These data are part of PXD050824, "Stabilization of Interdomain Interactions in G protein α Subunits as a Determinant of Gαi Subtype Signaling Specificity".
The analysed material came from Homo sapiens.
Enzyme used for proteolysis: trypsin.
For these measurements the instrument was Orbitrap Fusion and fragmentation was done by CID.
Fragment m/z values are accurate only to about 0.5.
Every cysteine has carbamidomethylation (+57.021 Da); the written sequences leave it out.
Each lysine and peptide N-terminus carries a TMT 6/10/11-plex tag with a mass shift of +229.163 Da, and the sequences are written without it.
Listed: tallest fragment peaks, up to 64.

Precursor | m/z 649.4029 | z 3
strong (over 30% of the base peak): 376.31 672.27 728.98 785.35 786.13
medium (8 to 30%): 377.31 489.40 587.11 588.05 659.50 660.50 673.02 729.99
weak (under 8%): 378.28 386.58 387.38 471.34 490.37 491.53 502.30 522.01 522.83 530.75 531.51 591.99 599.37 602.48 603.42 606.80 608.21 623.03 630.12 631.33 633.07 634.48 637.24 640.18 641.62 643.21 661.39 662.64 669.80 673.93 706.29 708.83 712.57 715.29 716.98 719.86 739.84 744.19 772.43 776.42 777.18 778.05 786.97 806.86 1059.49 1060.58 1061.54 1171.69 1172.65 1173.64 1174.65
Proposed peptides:
- FLILDRMLPELK	90%
Chemical formula: C86[13C]8H158N18[15N]2O21S | Calculated monoisotopic mass: 1945.1840 Da | Error: +1.5 ppm | Share of listed intensity explained: 53% | Backbone bonds with an ion: 5 of 11 | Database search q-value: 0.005 | Source protein: Lymphoid-specific helicase (HELLS, Q9NRZ9) | Residues: 601-612 | Protein's organism: Homo sapiens | Precursor neutral mass: 1945.187 Da
Identified fragments: 376.31 (y1), 489.40 (y2), 490.37 (b2), 491.53 (b2 isotope), 672.27 (y9++), 728.98 (y10++), 785.35 (y11++)